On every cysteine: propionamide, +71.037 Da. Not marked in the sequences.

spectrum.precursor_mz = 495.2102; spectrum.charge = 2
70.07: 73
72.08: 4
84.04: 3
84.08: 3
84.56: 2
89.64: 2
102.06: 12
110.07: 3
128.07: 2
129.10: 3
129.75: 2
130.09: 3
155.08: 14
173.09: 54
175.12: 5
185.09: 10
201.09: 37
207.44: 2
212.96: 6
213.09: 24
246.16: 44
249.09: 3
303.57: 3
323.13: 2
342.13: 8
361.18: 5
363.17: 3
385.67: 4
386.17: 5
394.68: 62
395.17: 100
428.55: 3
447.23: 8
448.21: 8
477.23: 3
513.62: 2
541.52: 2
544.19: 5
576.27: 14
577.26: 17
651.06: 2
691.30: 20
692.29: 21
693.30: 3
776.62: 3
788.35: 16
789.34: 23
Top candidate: AEPDESN[Deamidated]AR (0.99)
Molecular formula: C38H60N12O19
Calculated mass: 988.4098 Da
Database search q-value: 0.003
From protein: Ubiquitin-conjugating enzyme E2 N (UBE2N, Q0P5K3)
Protein positions: 25-33
Species: Bos taurus
Residues the ladder does not order: A1-E2
Peak identities:
  175.12 y1
  246.16 y2
  361.18 y3
  448.21 y4
  577.26 y5
  692.29 y6
  789.34 y7
  395.17 y7^2+
  201.09 b2
  386.17 y7-18^2+
  173.09 a2
  185.09 internal PD-28
  213.09 internal PD
  342.13 internal EPD
  544.19 internal PDESN[Deamidated]
  70.07 imm. P
  84.04 imm. E-18
  102.06 imm. E

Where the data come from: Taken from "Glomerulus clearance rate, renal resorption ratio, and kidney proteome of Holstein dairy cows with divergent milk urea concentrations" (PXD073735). The sample was sourced from Bos taurus. Conditions of this sample: strain: German Holstein; material: kidney cortex and medulla; medium: total mixed ration, 15% crude protein. Digested with trypsin. Data were collected on Q Exactive HF.